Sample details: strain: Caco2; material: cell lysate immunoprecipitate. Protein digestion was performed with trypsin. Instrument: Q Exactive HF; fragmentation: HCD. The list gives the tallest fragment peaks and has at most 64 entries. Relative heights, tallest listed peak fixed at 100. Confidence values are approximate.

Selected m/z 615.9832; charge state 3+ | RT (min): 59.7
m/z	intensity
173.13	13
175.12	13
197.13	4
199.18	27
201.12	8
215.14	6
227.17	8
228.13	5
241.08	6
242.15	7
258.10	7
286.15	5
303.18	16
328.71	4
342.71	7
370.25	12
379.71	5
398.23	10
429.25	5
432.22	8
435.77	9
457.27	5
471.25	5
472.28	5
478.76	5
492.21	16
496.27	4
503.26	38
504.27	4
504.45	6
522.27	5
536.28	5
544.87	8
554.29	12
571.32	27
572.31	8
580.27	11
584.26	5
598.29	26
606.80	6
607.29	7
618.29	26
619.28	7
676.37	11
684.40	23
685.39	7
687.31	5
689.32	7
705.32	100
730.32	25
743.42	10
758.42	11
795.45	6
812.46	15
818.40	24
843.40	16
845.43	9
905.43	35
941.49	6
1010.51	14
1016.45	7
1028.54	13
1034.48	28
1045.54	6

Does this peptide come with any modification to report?
Yes (deamidation on Q8).

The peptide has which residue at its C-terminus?
R (arginine).

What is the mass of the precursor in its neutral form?
1844.928 Da. Working: subtract the proton mass 1.00728 from the m/z, then multiply by 3.

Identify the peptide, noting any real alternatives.
KQISNLQQ[Deamidated]SISDAEQR
Confidence in the match: confident

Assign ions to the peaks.
ion	m/z
int(IS-CO)	173.13
y1+	175.12
int(IS)	201.12
int(NL)	228.13
int(QI)	242.15
y2-NH3+	286.15
y2+	303.18
b6++	342.71
b3+	370.25
y3+	432.22
b4+	457.27
b8++	471.25
y4+	503.26
b5-NH3+	554.29
b5+	571.32
y5+	618.29
b6+	684.40
y6-H2O+	687.31
y6+	705.32
b7-NH3+	795.45
b7+	812.46
y7+	818.40
y8+	905.43
b8+	941.49
b9-H2O+	1010.51
y9-H2O+	1016.45
b9+	1028.54
y9+	1034.48

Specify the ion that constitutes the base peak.
The peak at m/z 705.32 is the ion y6+, which here means the last 6 residues (SDAEQR), charge 1+.